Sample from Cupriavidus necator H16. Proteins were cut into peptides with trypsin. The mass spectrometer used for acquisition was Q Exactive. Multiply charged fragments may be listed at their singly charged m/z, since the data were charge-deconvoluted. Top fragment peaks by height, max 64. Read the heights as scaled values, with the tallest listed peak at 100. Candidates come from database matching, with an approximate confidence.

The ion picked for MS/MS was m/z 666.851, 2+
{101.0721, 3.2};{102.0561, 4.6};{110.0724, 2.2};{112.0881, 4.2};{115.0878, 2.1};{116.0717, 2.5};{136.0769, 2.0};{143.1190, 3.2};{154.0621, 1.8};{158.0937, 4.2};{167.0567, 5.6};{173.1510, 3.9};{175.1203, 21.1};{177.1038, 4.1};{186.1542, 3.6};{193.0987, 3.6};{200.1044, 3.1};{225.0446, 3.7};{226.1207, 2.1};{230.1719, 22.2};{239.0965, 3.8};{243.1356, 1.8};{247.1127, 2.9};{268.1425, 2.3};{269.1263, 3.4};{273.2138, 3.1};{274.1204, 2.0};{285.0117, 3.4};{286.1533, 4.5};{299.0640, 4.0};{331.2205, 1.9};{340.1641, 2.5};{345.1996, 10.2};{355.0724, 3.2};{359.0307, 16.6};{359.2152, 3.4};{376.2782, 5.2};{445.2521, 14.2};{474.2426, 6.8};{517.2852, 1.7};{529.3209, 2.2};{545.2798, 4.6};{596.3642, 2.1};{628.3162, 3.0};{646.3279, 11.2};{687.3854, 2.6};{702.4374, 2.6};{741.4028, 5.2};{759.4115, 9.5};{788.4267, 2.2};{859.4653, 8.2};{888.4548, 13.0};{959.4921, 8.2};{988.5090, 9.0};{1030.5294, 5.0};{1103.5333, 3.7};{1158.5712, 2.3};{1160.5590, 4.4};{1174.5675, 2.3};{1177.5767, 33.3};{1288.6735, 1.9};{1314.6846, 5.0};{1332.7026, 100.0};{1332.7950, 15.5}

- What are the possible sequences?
  (tmt)-DEATLEAAQR [0.99]

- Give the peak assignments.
  1332.7026 parent
230.1719 intact tag
175.1203 y1
445.2521 y4
888.4548 b6
646.3279 b4
345.1996 b1
759.4115 b5
988.5090 y9
859.4653 y8
959.4921 b7
474.2426 b2
741.4028 b5-H2O
1030.5294 b8
102.0561 imm. E
545.2798 b3
286.1533 y2-NH3
158.0937 y1-NH3
112.0881 imm. R-NH3
101.0721 imm. Q
628.3162 b4-H2O
687.3854 y6
788.4267 y7
517.2852 a3

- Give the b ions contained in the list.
  b1, b2, b3, b4, b5, b6, b7 and b8.

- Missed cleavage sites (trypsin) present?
  None.